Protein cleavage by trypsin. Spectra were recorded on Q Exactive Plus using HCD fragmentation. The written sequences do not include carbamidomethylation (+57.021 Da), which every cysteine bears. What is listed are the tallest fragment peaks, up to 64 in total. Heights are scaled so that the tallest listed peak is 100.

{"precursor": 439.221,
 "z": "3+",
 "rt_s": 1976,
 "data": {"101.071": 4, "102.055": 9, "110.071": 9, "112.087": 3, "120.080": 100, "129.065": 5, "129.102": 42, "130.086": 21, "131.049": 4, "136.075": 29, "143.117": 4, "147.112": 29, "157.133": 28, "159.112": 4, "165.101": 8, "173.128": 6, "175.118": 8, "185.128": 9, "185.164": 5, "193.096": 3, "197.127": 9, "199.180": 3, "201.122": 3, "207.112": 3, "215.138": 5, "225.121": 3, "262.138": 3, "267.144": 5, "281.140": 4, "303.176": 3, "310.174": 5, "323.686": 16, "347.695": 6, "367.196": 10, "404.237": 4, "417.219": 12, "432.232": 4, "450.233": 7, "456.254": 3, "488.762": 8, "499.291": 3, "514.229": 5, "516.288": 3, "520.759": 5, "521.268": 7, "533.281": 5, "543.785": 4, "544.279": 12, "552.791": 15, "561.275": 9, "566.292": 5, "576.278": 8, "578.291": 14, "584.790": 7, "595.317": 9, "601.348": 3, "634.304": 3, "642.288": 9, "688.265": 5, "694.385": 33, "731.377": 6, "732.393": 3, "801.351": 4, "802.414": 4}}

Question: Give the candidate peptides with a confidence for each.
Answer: FQRELGAM[Oxidation]GYK [0.99]

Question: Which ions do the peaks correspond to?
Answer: 101.071: imm. Q, 102.055: imm. E, 112.087: imm. R-NH3, 120.080: imm. F, 129.065: internal GA, 129.102: y1-H2O, 130.086: y1-NH3, 136.075: imm. Y, 147.112: y1, 281.140: b4++, 310.174: y2, 367.196: y3, 404.237: a3, 432.232: b3, 450.233: y4-CH4SO, 456.254: internal RELG, 488.762: y9-CH4SO++, 514.229: y4, 520.759: y9++, 521.268: y5-CH4SO, 533.281: a4, 552.791: y10-CH4SO++, 561.275: b4, 576.278: y10-NH3++, 578.291: y6-CH4SO, 584.790: y10++, 642.288: y6, 731.377: b6, 802.414: b7